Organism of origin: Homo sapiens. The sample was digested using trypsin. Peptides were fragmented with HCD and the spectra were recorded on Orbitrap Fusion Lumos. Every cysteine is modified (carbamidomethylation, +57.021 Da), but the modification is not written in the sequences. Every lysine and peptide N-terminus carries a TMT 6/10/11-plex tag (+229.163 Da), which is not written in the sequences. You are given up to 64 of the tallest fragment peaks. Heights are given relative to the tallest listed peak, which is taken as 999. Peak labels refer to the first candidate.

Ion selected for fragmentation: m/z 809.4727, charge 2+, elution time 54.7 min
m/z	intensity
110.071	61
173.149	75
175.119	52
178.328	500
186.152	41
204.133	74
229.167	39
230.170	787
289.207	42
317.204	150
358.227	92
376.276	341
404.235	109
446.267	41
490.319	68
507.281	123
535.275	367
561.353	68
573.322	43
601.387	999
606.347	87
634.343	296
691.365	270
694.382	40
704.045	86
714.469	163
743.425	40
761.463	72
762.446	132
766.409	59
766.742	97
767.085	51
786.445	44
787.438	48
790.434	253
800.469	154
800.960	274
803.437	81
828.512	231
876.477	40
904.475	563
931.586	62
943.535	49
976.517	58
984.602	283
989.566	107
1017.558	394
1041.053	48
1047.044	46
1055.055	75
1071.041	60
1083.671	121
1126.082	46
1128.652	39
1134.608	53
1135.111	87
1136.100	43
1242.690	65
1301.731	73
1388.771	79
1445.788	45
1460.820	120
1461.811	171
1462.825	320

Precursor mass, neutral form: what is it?
Mass (neutral) 1616.931 Da, computed as (m/z − 1.00728) × 2.

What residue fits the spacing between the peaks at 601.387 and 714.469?
Difference 113.082, in line with leucine or isoleucine (L/I) (residue mass 113.084).

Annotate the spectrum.
376.276 is y1+ +K; 601.387 is y3+ +PQ; 714.469 is y4+ +L; 828.512 is y5+ +N; 984.602 is y7+ +GV; 1083.671 is y8+ +V; 317.204 is b1+ +S; 404.235 is b2+ +S; 535.275 is b3+ +M; 634.343 is b4+ +V; 691.365 is b5+ +G; 790.434 is b6+ +V; 904.475 is b7+ +N; 1017.558 is b8+ +L; 289.207 is a1+; 507.281 is a3+; 606.347 is a4+; 876.477 is a7+; 989.566 is a8+; 800.469 is parent-H2O++; 800.960 is parent-NH3++; 230.170 is whole tag

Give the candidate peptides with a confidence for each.
- SSMVGVNLPQK: 99%

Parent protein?
Phosphoglycerate kinase 1 (PGK1, P00558), residues 174 to 184.

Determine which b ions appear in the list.
b1, b2, b3, b4, b5, b6, b7 and b8.